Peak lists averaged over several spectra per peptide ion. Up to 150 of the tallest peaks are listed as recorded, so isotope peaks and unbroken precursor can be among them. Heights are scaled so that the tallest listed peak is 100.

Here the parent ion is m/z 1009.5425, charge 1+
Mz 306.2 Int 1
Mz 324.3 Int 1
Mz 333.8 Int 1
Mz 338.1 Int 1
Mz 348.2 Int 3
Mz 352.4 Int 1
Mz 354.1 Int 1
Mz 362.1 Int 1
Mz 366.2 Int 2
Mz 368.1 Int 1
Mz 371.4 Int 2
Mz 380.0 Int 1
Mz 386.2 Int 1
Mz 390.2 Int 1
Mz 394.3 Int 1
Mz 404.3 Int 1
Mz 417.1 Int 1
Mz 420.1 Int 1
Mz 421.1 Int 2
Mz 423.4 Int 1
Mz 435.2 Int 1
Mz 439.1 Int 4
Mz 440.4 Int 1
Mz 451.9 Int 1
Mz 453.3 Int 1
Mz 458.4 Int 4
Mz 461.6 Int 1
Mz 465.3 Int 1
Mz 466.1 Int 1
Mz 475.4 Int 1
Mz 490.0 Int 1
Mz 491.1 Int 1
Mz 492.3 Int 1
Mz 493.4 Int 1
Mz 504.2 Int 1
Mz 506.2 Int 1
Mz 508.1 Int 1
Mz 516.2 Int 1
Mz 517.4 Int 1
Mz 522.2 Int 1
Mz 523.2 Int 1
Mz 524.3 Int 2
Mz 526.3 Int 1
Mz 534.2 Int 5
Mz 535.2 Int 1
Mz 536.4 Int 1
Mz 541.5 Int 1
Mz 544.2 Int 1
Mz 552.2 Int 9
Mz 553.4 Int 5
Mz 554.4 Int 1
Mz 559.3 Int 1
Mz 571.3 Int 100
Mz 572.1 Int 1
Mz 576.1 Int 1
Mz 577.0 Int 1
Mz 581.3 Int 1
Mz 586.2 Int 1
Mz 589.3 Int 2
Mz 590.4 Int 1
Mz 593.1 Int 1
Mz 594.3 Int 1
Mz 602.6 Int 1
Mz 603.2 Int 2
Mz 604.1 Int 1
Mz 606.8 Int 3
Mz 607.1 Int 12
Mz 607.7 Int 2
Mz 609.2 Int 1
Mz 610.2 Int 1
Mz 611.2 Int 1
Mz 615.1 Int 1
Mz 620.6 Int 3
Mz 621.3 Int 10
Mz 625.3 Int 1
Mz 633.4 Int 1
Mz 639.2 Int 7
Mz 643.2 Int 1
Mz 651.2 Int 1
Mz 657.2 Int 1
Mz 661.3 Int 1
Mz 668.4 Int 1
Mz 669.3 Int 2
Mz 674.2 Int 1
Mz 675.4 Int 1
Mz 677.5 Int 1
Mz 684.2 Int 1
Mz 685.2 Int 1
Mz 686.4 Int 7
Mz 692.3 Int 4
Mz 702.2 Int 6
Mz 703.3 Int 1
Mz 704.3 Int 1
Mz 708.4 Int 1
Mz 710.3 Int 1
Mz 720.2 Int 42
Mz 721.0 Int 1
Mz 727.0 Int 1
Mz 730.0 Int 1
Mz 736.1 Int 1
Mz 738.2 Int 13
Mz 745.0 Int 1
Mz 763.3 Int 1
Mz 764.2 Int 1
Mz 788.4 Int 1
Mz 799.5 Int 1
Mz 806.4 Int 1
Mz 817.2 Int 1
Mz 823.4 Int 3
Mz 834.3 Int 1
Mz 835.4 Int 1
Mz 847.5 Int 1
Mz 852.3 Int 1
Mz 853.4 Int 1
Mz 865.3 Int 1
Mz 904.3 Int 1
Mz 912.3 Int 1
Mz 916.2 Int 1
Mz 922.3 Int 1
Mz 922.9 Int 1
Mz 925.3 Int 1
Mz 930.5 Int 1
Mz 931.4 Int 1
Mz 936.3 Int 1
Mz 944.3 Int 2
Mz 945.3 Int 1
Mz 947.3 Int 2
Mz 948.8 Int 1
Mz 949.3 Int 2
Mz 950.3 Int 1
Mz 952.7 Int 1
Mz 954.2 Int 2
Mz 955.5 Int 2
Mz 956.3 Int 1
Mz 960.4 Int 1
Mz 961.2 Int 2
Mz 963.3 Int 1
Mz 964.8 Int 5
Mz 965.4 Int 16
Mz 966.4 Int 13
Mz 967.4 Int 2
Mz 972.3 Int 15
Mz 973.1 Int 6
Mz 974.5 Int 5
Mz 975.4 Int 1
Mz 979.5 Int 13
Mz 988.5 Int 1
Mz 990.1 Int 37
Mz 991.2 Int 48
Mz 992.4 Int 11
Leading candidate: SVHDLSVPR (confidence 99%)
Modified residues: none; Chemical formula: C43H72N14O14; Theoretical neutral mass: 1008.5352 Da; Matched intensity: 37%; Bonds covered: 4 of 8; Organism: Rattus norvegicus; Order not fixed by the main ion series: S1-V2, H3-D4, S6-V7, P8-R9
Fragment annotation:
439.1	b_4
534.2	b_5-H2O
535.2	b_5-H2O iso1
552.2	b_5
571.3	y_5
621.3	b_6-H2O
720.2	b_7-H2O
738.2	b_7
823.4	y_7

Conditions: Sampled organism(s): Rattus norvegicus. These are CID spectra. Fragment m/z values are accurate only to about 0.5.